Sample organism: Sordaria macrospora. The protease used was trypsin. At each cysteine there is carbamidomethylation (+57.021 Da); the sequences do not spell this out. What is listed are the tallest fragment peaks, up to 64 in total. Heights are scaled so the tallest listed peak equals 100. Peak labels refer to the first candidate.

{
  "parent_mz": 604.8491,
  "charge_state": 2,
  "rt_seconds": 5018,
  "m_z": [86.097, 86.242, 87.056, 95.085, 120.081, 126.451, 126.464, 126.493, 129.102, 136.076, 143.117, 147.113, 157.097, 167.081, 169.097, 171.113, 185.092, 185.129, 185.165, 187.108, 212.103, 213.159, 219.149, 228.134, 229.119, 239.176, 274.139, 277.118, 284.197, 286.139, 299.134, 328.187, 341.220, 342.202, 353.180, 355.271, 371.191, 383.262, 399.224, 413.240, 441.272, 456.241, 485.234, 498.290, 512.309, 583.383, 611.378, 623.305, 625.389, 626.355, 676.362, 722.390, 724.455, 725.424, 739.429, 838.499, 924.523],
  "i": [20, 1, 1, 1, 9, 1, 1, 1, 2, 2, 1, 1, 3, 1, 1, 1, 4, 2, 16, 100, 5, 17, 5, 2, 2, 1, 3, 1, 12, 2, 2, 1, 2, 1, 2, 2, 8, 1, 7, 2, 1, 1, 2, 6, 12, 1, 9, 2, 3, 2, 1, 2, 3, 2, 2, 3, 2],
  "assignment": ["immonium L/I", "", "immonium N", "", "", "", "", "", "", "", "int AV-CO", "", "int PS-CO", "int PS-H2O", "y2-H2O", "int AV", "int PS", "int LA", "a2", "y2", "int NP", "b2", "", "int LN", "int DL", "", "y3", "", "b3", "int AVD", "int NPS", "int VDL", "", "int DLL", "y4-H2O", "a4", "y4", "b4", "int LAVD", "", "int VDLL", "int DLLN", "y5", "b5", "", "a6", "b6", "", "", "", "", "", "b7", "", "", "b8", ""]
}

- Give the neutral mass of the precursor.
  Subtract 1.00728 from the m/z and multiply the result by 2: 1207.684 Da.

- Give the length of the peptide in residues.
  Length: 12 residues.

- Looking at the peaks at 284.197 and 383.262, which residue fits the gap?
  The residue mass of valine (V) is 99.068, which matches the gap of 99.065.

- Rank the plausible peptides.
  1) VLAVDLLNPSPA | 0.99

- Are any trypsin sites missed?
  No, none.